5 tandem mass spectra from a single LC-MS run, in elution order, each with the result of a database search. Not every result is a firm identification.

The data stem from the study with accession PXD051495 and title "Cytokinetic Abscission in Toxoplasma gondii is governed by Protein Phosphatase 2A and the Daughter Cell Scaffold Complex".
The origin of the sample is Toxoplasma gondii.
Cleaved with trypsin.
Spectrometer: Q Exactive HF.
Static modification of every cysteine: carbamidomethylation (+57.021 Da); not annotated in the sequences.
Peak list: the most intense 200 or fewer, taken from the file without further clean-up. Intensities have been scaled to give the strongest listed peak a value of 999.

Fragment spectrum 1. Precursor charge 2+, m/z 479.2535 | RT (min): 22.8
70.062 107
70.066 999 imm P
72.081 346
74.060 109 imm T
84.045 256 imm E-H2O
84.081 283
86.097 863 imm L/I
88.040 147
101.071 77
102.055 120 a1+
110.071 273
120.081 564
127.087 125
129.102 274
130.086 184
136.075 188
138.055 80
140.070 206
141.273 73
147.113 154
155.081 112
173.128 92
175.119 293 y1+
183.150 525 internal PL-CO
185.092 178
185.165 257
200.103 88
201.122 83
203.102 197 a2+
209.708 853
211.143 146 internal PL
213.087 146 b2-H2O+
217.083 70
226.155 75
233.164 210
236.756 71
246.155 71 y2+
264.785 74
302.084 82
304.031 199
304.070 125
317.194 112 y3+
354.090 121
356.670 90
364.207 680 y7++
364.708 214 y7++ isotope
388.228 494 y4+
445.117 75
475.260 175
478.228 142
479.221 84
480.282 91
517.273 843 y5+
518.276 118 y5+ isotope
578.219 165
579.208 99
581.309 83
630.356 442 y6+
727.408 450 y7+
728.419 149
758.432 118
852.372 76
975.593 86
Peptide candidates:
* ETPLEAAAR [99%]
Monoisotopic mass: 956.4927 Da

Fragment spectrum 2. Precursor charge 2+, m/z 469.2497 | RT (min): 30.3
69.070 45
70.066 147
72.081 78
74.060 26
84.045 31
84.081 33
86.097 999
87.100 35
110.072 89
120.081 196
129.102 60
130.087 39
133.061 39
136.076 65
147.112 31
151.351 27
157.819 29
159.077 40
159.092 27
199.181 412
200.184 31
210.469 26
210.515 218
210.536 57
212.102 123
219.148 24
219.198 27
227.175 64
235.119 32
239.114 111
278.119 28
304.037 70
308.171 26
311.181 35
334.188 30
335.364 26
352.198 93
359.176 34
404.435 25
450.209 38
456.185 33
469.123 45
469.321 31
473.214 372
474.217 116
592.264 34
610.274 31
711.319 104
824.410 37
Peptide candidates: none found

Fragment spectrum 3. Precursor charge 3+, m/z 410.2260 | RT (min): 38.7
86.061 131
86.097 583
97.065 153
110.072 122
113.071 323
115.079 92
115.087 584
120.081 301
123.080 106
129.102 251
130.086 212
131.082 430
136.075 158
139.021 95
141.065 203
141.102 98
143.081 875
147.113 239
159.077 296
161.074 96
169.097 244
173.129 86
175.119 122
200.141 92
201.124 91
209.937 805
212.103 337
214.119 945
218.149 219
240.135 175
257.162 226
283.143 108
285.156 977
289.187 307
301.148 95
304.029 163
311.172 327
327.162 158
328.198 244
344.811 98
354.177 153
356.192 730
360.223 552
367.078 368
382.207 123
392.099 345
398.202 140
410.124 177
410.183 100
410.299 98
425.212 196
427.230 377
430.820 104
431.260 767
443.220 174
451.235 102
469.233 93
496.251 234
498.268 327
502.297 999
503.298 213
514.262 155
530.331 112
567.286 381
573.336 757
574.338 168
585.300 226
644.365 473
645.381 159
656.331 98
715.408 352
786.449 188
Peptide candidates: no peptide assigned

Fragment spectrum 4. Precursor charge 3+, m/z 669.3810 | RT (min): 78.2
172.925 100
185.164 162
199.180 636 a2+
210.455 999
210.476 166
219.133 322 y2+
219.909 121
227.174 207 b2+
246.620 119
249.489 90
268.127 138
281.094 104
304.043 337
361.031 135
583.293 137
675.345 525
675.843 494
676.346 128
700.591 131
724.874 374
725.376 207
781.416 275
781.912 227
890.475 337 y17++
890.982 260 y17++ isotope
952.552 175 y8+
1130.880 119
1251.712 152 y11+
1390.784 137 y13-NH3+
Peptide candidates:
* ILPSTSGVEAVHRLDVLSL [60%]
* something else [40%]

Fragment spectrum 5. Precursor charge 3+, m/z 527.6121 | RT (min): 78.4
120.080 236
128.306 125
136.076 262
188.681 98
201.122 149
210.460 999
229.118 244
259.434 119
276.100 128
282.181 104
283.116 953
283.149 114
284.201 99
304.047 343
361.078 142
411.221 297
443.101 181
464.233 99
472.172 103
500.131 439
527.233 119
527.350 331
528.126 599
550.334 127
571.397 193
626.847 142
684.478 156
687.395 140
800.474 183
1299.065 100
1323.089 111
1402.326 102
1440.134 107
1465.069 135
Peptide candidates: none found